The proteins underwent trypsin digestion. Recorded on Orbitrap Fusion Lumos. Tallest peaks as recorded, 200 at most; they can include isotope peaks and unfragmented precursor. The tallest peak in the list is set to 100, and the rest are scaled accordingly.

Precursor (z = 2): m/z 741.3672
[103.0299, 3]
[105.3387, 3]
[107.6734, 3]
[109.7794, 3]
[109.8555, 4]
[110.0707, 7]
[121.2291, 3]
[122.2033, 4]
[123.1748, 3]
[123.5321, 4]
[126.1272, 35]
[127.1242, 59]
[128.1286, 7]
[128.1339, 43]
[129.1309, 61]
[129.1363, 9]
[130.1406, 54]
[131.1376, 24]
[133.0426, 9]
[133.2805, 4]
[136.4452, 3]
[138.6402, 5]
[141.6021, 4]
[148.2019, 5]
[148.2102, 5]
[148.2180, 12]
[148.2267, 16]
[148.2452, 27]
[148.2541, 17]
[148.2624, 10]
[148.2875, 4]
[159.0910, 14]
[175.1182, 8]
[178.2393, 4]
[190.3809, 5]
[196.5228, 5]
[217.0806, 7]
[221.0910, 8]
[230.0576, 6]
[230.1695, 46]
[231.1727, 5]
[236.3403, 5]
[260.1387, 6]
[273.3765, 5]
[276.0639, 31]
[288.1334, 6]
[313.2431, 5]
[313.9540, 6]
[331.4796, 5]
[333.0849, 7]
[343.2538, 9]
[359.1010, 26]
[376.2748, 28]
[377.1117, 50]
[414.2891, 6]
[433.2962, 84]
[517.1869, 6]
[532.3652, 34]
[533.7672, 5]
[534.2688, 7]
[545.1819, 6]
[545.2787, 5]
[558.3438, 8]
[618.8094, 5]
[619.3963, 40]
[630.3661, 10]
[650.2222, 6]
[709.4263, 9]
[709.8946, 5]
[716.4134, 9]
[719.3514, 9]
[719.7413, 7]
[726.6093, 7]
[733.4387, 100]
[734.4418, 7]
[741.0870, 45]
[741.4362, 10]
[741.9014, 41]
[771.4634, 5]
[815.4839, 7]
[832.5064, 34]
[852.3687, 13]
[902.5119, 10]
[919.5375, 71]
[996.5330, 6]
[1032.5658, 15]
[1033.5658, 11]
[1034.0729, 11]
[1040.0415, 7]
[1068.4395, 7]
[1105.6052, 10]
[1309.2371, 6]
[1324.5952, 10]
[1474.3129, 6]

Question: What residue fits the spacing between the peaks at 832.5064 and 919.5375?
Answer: The interval measures 87.0311 and matches serine (S), residue mass 87.0320.

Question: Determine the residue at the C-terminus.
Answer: K, lysine.

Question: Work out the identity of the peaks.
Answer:
* 733.4387 = y(5)
* 433.2962 = y(2)
* 919.5375 = y(7)
* 129.1309 = tag reporter
* 127.1242 = tag reporter
* 130.1406 = tag reporter
* 377.1117 = b(3)
* 230.1695 = cleaved tag
* 128.1339 = tag reporter
* 619.3963 = y(4)
* 126.1272 = tag reporter
* 532.3652 = y(3)
* 832.5064 = y(6)
* 276.0639 = b(2)
* 376.2748 = y(1)
* 359.1010 = b(3)-H2O
* 131.1376 = tag reporter
* 159.0910 = immonium W
* 902.5119 = y(7)-NH3
* 716.4134 = y(5)-NH3
* 133.0426 = a(1)
* 129.1363 = tag reporter
* 128.1286 = tag reporter
* 734.4418 = y(5) M+1
* 815.4839 = y(6)-NH3
* 217.0806 = DT internal
* 545.1819 = b(4)-H2O
* 650.2222 = b(5)
* 260.1387 = TW-CO internal
* 288.1334 = TW internal
* 231.1727 = cleaved tag M+1

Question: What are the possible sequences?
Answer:
- C[+57.0215]DTWSVNSVGK[+229.1629] (confidence 99%)